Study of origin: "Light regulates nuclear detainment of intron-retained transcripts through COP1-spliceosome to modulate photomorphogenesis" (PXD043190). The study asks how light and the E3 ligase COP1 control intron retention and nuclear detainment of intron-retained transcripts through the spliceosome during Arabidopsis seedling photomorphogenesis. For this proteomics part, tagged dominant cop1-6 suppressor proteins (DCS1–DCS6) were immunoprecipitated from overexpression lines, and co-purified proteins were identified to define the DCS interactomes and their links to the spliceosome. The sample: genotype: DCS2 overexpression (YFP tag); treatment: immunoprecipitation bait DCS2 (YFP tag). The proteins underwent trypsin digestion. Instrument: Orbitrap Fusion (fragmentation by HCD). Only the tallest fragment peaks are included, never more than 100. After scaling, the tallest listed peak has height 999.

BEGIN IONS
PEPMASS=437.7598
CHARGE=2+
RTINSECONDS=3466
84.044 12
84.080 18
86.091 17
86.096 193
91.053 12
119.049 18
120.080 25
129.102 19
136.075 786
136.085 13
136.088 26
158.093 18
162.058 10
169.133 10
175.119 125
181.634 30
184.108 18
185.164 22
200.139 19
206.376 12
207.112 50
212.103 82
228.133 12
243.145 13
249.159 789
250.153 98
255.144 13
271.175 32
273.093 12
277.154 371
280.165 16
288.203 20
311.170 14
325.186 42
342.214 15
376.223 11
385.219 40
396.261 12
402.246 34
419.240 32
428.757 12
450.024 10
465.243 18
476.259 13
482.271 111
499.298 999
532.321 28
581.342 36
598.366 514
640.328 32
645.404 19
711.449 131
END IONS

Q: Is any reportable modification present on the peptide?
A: Modifications to report: none.

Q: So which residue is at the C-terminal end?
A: Arginine [R].

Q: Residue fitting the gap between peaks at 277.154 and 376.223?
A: Gap 99.069: valine (V), residue mass 99.068.

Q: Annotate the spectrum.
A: 175.12 (y_1 +R), 288.20 (y_2 +I), 402.25 (y_3 +N), 499.30 (y_4 +P), 250.15 (y_4^2+), 598.37 (y_5 +V), 711.45 (y_6 +L), 277.15 (b_2 +YL), 376.22 (b_3 +V), 158.09 (y_1-NH3), 271.18 (y_2-NH3), 385.22 (y_3-NH3), 482.27 (y_4-NH3), 581.34 (y_5-NH3), 249.16 (a_2), 428.76 (precursor-H2O^2+), 184.11 (internal-PN-CO), 200.14 (internal-NI-CO), 212.10 (internal-PN), 228.13 (internal-NI), 311.17 (internal-VPN), 325.19 (internal-PNI), 86.10 (L/I immonium), 136.08 (Y immonium)

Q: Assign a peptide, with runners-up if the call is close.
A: YLVPNIR
Confidence in the match: 0.99